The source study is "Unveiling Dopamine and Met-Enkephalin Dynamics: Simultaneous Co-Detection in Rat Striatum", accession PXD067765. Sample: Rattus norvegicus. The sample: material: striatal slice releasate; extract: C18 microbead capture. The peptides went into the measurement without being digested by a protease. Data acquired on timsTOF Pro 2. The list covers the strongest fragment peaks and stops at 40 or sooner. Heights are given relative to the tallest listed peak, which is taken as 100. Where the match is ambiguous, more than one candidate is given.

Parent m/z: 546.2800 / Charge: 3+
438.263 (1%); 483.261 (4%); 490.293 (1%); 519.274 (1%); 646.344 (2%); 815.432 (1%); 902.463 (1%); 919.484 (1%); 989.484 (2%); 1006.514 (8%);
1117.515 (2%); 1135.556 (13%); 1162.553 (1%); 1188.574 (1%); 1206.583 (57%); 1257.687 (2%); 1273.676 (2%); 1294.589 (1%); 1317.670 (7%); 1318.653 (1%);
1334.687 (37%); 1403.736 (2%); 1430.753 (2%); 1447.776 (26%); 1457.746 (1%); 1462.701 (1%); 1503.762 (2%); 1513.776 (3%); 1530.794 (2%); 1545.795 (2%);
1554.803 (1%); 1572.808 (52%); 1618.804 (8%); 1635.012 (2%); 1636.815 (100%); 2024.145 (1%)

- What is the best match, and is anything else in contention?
  [+42.0106]-M[+15.9949]LKAESSGERTTLR
Match confidence: 99%

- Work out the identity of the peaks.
  438.263 → b4-CH4SO
483.261 → y13^3
490.293 → y4
815.432 → y7-NH3
902.463 → y8-NH3
919.484 → y8
989.484 → y9-NH3
1006.514 → y9
1135.556 → y10
1188.574 → y11-H2O
1206.583 → y11
1317.670 → y12-NH3
1318.653 → y12-NH3 isotope
1334.687 → y12
1430.753 → y13-NH3
1447.776 → y13
1462.701 → b13
1636.815 → p